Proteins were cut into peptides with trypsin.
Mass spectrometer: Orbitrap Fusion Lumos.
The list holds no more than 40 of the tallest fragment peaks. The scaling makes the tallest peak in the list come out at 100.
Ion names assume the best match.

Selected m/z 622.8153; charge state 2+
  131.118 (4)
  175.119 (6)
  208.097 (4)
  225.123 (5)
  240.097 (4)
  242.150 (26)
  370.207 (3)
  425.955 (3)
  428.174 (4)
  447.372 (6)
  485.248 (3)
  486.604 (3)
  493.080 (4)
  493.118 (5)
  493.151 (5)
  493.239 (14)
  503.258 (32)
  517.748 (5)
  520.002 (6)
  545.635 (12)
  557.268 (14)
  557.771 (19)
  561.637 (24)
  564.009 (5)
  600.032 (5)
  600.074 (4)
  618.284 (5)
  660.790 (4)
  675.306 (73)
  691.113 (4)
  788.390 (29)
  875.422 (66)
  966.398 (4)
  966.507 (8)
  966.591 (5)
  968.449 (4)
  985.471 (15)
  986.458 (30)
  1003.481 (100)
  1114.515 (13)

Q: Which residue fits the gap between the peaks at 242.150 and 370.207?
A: A gap of 128.057 fits glutamine (Q), residue mass 128.059.

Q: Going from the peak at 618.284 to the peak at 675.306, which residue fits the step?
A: Observed 57.022, residue mass 57.021, matched to glycine (G).

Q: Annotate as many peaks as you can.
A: y1 (175.119), b2-17 (225.123), b2 (242.150), b3 (370.207), y4-18 (485.248), y9-18(2+) (493.239), y4 (503.258), y10-18(2+) (557.268), y5 (618.284), y6 (675.306), y7 (788.390), y8 (875.422), y9-18 (985.471), y9-17 (986.458), y9 (1003.481), y10-17 (1114.515)

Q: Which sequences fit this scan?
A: IQQSLGDQAER (high)

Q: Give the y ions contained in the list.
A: y1, y4, y5, y6, y7, y8 and y9.

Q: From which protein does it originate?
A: Trichohyalin-plectin-homology domain-containing protein (SS50377_12923, V6LTF1), residues 466 to 476.

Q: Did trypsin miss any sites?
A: No, none.